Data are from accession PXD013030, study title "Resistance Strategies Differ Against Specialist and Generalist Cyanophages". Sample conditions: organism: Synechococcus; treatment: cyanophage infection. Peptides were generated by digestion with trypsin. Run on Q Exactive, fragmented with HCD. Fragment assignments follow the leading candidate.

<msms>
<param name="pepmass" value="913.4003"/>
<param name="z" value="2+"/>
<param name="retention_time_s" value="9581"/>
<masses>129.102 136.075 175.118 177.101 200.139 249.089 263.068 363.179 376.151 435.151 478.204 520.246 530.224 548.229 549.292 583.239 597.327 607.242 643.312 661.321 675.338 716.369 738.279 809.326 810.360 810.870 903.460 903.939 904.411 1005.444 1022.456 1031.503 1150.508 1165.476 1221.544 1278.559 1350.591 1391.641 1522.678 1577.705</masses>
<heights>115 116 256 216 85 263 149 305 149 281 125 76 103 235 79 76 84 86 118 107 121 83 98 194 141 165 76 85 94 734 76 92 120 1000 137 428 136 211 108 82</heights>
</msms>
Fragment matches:
y1	175.12
y3	363.18
y4	478.20
y5	607.24
y6	738.28
y7	809.33
y9	1005.44
y10	1165.48
y10²⁺	583.24
y11	1278.56
y12	1391.64
y14	1577.71
b2	249.09
b4	435.15
b5	548.23
b6	661.32
b5-H2O	530.22
b6-H2O	643.31
Top hit: M[Oxidation]TGELIC[Carbamidomethyl]PVAMEN[Deamidated]GMR
Confidence: confident
Modified residues: oxidation on M1, carbamidomethylation on C7 and deamidation on N13
Error: -1.0 ppm
Cleavages seen: 11 of 15
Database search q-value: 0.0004
Measured neutral mass: 1824.786 Da